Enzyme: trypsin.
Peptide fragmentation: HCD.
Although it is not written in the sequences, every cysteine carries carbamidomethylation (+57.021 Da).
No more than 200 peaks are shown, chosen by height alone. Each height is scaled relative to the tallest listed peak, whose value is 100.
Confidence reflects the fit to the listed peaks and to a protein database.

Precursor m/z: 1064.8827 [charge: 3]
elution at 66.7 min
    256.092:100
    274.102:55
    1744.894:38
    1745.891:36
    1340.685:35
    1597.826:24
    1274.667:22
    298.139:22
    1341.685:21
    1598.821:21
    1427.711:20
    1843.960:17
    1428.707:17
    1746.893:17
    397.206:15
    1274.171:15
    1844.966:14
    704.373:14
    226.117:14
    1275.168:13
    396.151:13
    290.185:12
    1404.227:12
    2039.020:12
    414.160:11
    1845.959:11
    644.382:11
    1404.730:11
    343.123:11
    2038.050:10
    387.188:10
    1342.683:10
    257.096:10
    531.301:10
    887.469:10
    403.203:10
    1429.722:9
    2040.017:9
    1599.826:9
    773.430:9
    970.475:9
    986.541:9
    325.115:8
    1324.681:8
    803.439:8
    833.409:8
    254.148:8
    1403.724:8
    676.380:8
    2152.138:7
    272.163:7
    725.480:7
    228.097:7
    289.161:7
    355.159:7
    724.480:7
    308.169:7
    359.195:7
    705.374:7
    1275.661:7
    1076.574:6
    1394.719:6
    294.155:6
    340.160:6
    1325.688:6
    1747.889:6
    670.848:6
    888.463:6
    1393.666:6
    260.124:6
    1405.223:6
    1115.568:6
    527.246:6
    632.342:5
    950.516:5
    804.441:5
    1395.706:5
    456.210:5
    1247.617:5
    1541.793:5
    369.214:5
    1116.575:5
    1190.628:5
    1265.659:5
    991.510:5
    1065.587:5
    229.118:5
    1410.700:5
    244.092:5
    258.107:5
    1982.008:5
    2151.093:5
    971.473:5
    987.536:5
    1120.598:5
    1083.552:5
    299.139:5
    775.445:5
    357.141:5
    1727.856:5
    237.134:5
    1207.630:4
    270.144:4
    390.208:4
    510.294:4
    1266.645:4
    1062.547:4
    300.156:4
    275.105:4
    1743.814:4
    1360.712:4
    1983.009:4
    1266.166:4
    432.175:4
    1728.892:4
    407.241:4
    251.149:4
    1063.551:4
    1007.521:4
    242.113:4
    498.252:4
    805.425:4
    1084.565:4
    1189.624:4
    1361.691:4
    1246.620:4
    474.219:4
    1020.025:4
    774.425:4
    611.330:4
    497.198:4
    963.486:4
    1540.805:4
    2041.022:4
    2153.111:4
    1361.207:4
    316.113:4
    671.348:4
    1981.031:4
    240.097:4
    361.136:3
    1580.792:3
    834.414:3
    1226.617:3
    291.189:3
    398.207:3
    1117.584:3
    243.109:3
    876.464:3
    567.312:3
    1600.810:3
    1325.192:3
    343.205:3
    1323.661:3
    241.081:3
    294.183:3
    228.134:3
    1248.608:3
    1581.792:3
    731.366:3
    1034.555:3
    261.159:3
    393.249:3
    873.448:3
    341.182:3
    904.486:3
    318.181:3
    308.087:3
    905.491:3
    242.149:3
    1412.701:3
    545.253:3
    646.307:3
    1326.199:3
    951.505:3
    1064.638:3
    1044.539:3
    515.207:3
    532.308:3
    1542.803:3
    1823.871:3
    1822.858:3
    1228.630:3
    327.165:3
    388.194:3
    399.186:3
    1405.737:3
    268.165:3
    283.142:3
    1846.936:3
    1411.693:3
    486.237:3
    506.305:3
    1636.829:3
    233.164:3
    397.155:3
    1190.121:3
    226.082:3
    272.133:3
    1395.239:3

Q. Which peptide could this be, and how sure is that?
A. DSAISATPAEVLGHVFGLSPQEVNELKNNR - confident, 99%

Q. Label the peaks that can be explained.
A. 289.161 y2, 403.203 y3, 531.301 y4, 644.382 y5, 773.430 y6, 887.469 y7, 986.541 y8, 1115.568 y9, 1340.685 y11, 670.848 y11++, 1427.711 y12, 1540.805 y13, 1597.826 y14, 1744.894 y15, 1843.960 y16, 1981.031 y17, 2038.050 y18, 1274.171 y23++, 1324.681 y24++, 1403.724 y26++, 274.102 b3, 387.188 b4, 474.219 b5, 545.253 b6, 646.307 b7, 272.133 y2-NH3, 1226.617 y10-NH3, 1323.661 y11-NH3, 1410.700 y12-NH3, 1580.792 y14-NH3, 1727.856 y15-NH3, 1265.659 y23-NH3++, 1394.719 y26-H2O++, 256.092 b3-H2O, 456.210 b5-H2O, 527.246 b6-H2O, 226.082 int(NE-H2O), 226.117 int(PQ), 229.118 int(EV), 237.134 int(HV), 240.097 int(QE-H2O), 242.113 int(SAT-H2O), 244.092 int(NE), 254.148 int(SAI-H2O), 258.107 int(QE), 260.124 int(SAT), 270.144 int(ATP), 272.163 int(SAI), 294.155 int(GHV), 298.139 int(PAE), 300.156 int(AEV), 308.169 int(LGH), 318.181 int(FGL), 341.182 int(ATPA), 355.159 int(PQE), 397.206 int(PAEV), 399.186 int(TPAE), 407.241 int(VLGH), 510.294 int(PAEVL), 567.312 int(PAEVLG), 257.096 b3-H2O M+1, 275.105 b3 M+1, 299.139 int(PAE) M+1, 388.194 b4 M+1, 398.207 int(PAEV) M+1, 532.308 y4 M+1, 671.348 y11++ M+1, 987.536 y8 M+1, 1116.575 y9 M+1, 1117.584 y9 M+2, 1266.166 y23-NH3++ M+1, 1274.667 y23++ M+1, 1275.168 y23++ M+2, 1275.661 y23++ M+3, 1325.192 y24++ M+1, 1325.688 y24++ M+2, 1326.199 y24++ M+3, 1341.685 y11 M+1, 1342.683 y11 M+2, 1404.227 y26++ M+1, 1404.730 y26++ M+2, 1405.223 y26++ M+3, 1411.693 y12-NH3 M+1, 1412.701 y12-NH3 M+2, 1428.707 y12 M+1, 1429.722 y12 M+2, 1581.792 y14-NH3 M+1, 1598.821 y14 M+1, 1599.826 y14 M+2, 1745.891 y15 M+1, 1746.893 y15 M+2, 1747.889 y15 M+3, 1844.966 y16 M+1, 1845.959 y16 M+2